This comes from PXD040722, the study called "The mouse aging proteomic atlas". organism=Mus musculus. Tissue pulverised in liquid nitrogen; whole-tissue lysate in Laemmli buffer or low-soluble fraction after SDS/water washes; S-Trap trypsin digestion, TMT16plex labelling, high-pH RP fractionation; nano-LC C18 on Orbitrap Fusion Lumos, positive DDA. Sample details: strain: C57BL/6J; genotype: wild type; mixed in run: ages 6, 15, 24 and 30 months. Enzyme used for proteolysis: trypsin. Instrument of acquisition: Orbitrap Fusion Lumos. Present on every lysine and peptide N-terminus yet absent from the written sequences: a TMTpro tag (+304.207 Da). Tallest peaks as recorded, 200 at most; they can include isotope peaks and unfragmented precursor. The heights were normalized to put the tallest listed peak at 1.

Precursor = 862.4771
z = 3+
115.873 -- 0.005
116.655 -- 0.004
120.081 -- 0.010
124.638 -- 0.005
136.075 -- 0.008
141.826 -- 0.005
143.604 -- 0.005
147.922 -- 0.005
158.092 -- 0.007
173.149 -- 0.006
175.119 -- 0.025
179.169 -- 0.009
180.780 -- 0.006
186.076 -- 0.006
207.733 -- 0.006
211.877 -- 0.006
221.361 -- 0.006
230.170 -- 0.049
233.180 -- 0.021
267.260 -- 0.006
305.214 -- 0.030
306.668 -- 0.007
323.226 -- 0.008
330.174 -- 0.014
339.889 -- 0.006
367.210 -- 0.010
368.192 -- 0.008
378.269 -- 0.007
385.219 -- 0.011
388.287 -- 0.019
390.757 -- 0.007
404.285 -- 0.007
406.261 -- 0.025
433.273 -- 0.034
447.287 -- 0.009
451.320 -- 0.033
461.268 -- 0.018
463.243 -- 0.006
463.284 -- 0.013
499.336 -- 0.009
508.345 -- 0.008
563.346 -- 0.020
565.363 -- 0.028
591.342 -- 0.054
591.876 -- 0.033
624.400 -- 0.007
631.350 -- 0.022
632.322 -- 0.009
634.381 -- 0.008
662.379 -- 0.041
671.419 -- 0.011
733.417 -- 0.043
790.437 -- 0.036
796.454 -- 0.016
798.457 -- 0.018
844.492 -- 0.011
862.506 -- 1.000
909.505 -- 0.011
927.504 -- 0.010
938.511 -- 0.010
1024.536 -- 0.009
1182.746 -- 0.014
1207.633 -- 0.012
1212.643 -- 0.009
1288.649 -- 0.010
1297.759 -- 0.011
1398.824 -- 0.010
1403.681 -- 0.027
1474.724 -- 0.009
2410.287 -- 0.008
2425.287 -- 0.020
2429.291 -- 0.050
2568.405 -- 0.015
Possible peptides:
- TGQAAGFSYTDANKNK (99%)
Chemical formula: C95[13C]21H184N24[15N]6O35 | Theoretical neutral mass: 2584.4067 Da | Cleavages seen: 14 of 15 | Protein: Cytochrome c, somatic (Cycs, P62897) | Observed mass: 2584.409 Da | Order not fixed by the main ion series: F7-S8
Fragment matches: 451.320 y1 | 565.363 y2 | 499.336 y3++ | 1182.746 y5 | 591.876 y5++ | 1398.824 y7 | 406.261 b1 | 463.284 b2 | 591.342 b3 | 662.379 b4 | 733.417 b5 | 790.437 b6 | 1024.536 b8 | 1288.649 b10 | 1403.681 b11 | 1474.724 b12 | 378.269 a1 | 563.346 a3 | 634.381 a4 | 120.081 immonium F | 136.075 immonium Y | 305.214 intact tag